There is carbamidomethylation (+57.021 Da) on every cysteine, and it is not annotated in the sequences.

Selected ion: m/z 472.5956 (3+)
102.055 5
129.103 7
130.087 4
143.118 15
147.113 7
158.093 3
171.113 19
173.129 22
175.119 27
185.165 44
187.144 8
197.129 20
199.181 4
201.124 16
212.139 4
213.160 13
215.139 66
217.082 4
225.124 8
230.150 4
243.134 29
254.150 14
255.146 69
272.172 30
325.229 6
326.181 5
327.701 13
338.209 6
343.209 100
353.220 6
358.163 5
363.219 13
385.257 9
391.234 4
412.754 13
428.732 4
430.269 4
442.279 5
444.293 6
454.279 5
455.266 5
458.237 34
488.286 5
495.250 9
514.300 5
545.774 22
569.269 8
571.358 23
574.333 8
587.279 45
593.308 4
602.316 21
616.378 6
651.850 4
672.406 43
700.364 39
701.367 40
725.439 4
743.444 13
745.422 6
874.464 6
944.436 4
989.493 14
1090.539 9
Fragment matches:
| m/z | ion |
|---|---|
| 147.11 | y1 |
| 488.29 | y4 |
| 616.38 | y5 |
| 745.42 | y6 |
| 874.46 | y7 |
| 989.49 | y8 |
| 495.25 | y8++ |
| 1090.54 | y9 |
| 545.77 | y9++ |
| 602.32 | y10++ |
| 651.85 | y11++ |
| 213.16 | b2 |
| 129.10 | y1-H2O |
| 130.09 | y1-NH3 |
| 428.73 | y7-H2O++ |
| 593.31 | y10-H2O++ |
| 185.17 | a2 |
| 102.06 | imm E |
Putative IDs:
#1 LVLTDEEKNNLK	very high
Modified residues: none; Formula: C61H106N16O22; Error: -1.3 ppm; Bond coverage: 9 of 11; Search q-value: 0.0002; Protein match: Cyclic GMP-AMP synthase (dncV, Q9KVG7); Location: 22-33; Taxon: Vibrio cholerae; Observed mass: 1414.765 Da; Order not shown by the fragments: N9-L11
Apparently also in the isolation window: ELLEDPAR, charge 2, m/z 471.75; its peaks: y1 175.12, b2 243.13, y3 343.21, y4 458.24, y5 587.28, y6 700.36

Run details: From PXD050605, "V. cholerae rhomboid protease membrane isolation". The sample under study is from Vibrio cholerae O1 biovar El Tor str. N16961. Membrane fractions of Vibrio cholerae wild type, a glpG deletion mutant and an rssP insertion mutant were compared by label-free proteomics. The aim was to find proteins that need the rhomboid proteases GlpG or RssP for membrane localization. Conditions of this sample: strain: N16961; material: membrane fraction; fraction: gel band 10. Proteins were subjected to digestion with trypsin. Instrument used: Orbitrap Fusion Lumos.